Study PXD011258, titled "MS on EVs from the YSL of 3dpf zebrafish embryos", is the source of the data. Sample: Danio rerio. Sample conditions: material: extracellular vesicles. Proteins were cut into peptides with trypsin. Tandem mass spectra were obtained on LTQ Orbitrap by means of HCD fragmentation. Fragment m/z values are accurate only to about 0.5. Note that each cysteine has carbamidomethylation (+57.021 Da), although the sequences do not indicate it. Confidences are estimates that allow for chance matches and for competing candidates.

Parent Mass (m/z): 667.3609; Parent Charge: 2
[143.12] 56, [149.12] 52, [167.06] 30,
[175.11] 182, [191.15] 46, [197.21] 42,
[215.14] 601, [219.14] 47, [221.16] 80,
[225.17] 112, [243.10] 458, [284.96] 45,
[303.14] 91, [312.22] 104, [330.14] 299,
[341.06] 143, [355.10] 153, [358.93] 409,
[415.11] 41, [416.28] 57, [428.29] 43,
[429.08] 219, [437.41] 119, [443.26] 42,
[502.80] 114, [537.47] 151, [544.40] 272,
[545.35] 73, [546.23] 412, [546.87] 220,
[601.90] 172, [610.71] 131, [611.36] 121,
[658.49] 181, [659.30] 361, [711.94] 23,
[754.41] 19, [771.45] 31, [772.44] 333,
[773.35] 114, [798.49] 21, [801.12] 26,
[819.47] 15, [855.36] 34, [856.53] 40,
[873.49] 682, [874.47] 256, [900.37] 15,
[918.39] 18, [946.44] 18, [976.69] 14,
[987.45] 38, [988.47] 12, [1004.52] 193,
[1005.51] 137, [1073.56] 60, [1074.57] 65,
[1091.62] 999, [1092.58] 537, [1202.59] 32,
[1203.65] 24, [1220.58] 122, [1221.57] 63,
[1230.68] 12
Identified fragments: 175.11 y1; 215.14 a2; 225.17 b2-H2O; 243.10 b2; 303.14 y2; 312.22 b3-H2O; 330.14 b3; 416.28 y3; 428.29 y7-H2O++; 437.41 y7++; 443.26 b4-H2O; 502.80 y8++; 537.47 y9-H2O++; 544.40 y4; 545.35 y4 isotope; 546.23 y9++; 601.90 y10-H2O++; 610.71 y10++; 658.49 p-H2O++; 659.30 y5; 754.41 y6-H2O; 772.44 y6; 773.35 y6 isotope; 855.36 y7-H2O; 856.53 y7-NH3; 873.49 y7; 874.47 y7 isotope; 900.37 b8-H2O; 918.39 b8; 987.45 y8-NH3; 988.47 y8-NH3 isotope; 1004.52 y8; 1005.51 y8 isotope; 1073.56 y9-H2O; 1074.57 y9-NH3; 1091.62 y9; 1092.58 y9 isotope; 1202.59 y10-H2O; 1220.58 y10; 1221.57 y10 isotope
Hits:
- LESMTLDQLKR, probability 99%
Modifications: none | Calculated monoisotopic mass: 1332.7071 Da | Mass error: +0.1 ppm | Share of listed intensity explained: 80% | Bonds covered: 10 of 10 | Species: Danio rerio | Measured neutral mass: 1332.707 Da | Order taken from the database: none